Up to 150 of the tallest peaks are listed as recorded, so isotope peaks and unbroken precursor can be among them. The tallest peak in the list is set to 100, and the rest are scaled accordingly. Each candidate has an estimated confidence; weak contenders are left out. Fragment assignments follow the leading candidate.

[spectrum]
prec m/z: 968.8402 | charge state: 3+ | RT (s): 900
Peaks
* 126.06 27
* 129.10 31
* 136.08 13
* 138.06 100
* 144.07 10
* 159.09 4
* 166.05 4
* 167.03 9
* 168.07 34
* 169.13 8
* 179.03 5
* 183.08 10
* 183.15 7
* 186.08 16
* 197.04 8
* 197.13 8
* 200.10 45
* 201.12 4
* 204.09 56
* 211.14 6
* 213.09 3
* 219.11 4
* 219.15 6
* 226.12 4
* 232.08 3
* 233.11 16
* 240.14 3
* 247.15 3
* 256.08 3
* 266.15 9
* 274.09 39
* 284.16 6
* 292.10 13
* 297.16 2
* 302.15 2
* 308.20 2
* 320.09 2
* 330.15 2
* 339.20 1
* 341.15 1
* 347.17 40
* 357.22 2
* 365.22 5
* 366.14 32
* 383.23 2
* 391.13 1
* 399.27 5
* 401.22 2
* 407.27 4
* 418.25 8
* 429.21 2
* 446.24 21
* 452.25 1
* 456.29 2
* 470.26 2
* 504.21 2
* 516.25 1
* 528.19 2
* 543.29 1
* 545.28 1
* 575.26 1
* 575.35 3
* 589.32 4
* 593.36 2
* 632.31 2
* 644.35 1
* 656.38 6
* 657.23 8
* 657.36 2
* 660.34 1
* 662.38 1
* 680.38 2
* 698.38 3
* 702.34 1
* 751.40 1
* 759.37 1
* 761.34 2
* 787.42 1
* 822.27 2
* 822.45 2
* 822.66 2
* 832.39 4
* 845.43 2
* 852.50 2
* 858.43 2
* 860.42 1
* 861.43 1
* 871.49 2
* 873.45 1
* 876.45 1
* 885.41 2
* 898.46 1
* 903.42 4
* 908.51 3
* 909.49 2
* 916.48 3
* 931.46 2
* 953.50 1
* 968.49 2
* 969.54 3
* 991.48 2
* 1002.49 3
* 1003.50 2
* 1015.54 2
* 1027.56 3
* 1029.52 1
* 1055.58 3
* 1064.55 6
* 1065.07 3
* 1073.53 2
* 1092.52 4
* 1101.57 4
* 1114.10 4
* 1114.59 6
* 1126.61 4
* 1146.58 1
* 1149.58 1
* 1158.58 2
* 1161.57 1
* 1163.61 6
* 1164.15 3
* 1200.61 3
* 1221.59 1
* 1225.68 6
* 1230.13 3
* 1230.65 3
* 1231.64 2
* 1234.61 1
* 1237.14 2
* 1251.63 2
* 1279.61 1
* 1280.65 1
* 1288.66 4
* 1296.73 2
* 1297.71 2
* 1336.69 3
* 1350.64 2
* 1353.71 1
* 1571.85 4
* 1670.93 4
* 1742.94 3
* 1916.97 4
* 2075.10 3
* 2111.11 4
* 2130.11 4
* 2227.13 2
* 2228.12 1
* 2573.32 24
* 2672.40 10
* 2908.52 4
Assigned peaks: y2 +VD (233.11); y5 +KEV (589.32); y8 +CIA (876.45); y9 +D (991.48); y10 +T (1092.52); y12 +AA (1234.61); y24²⁺ (1230.13); b2 +AQ (200.10); b3 +F (347.17); b4 +V (446.24); b5 +P (543.29); b6 +L (656.38); b8 +PV (852.50); b15 (1571.85); b16 +V (1670.93); b25 (2573.32); b26 +V (2672.40); b26²⁺ (1336.69); y8-H2O (858.43); y16-NH3²⁺ (832.39); b2-NH3 (183.08); b3-NH3 (330.15); b4-NH3 (429.21); b22-H2O (2227.13); a4 (418.25); int(PVS-H2O) (266.15); int(PVS) (284.16); int(PLP) (308.20); int(TDC) (320.09); int(PVSV) (383.23); int(ATDC) (391.13); int(VPLP) (407.27); int(PVSVS) (470.26); int(PLPVSV) (593.36); b22-H2O+i (2228.12)
Shortlist:
1. AQFVPLPVSVSVEFAVAATDCIAKEVVD (fairly confident, 85%)
2. other (doubtful, 15%)
Modifications: none
Monoisotopic mass: 2903.4990 Da
Error: -0.1 ppm
Intensity explained: 27%
Backbone bonds with an ion: 14 of 27
Termini: one end was not made by the enzyme
Order taken from the database: A1-Q2, P7-V8, S9-A15, C21-A23, K24-E25, V27-D28

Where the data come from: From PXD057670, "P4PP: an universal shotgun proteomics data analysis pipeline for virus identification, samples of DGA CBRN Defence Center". Culture supernatant lysed in LDS buffer with beta-mercaptoethanol, heated, sonicated, bead-disrupted; proteins bound to Sera-Mag beads (SP3), ethanol-washed, on-bead trypsin digestion 15 min at 50°C; LC-MS/MS on Q Exactive. The sample: strain: Vero; material: cell culture supernatant; extract: SP3 bead-based trypsin digest. The digest was prepared with trypsin. What were the spectra measured on? Q Exactive.